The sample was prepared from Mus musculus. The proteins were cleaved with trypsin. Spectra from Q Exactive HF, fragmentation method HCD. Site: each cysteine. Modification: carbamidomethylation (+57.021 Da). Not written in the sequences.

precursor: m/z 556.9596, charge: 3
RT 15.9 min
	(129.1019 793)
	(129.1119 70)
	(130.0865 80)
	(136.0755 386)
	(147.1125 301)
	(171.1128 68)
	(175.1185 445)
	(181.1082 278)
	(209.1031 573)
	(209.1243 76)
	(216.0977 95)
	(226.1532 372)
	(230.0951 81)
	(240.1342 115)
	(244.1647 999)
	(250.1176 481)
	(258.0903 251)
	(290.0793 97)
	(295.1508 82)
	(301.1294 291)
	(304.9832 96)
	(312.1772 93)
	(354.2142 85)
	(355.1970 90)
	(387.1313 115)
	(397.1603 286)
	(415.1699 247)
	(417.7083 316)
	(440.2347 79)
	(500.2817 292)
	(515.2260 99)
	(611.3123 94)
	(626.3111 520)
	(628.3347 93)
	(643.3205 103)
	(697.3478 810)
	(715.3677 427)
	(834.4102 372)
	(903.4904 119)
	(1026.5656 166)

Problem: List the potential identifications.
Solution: KPCEKPTLSQGAQPK, 99%

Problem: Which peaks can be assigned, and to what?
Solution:
y2	244.1647
y1-18	129.1019
y7	715.3677
b2	226.1532
y1	147.1125
y5	500.2817
y10	1026.5656
PCE internal	387.1313
b5	643.3205
b4	515.2260
y6-17	611.3123
y6	628.3347
y3-17	355.1970
y3-18	354.2142
y1-17	130.0865
b2-17	209.1243
Probable second peptide in the scan: NYHAWQHR, 2+, precursor 556.26. Ions: y1 175.1185, y2 312.1772, b3 415.1699, y3 440.2347, y4 626.3111, y5 697.3478, y6 834.4102